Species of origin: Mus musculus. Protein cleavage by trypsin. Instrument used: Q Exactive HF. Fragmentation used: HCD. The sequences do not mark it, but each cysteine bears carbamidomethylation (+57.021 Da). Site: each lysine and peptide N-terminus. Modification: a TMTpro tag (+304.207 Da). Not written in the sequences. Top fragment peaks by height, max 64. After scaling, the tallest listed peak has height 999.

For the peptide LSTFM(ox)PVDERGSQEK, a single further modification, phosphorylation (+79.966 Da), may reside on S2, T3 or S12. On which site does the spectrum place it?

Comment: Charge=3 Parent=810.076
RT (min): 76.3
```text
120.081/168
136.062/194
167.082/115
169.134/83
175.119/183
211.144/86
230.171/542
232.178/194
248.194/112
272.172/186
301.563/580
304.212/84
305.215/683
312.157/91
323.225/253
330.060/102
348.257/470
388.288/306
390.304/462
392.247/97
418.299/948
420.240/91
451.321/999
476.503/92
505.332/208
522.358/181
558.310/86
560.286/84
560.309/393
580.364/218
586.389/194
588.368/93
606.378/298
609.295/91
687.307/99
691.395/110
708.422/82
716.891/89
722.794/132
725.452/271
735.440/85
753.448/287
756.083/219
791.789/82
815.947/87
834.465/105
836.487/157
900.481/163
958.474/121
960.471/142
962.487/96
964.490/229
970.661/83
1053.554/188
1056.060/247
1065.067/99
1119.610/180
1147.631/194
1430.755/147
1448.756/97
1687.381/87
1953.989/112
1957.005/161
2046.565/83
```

The modified residue is S12: LSTFM(ox)PVDERGS(ph)QEK. With the modification on S12 there is a fit to b3 at 606.378, b4 at 753.448 and b5 at 900.481; with it on T3 there is not. The ion evidence from b2 at 505.332, b3 at 606.378 and b4 at 753.448 matches a modified S12 and not a modification on S2.

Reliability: 99%
Peak annotations: 451.321 -> y1 +K | 580.364 -> y2 +E | 708.422 -> y3 +Q | 609.295 -> y7++ | 418.299 -> b1 +L | 505.332 -> b2 +S | 606.378 -> b3 +T | 753.448 -> b4 +F | 900.481 -> b5 +M(ox) | 691.395 -> y3-NH3 | 834.465 -> y5-H3PO4 | 1119.610 -> y7-H3PO4 | 560.309 -> y7-H3PO4++ | 1430.755 -> y10-H3PO4 | 588.368 -> b3-H2O | 735.440 -> b4-H2O | 836.487 -> b5-CH4SO | 1147.631 -> b8-CH4SO | 390.304 -> a1 | 725.452 -> a4 | 312.157 -> PVD internal | 120.081 -> Imm-F | 305.215 -> cleaved tag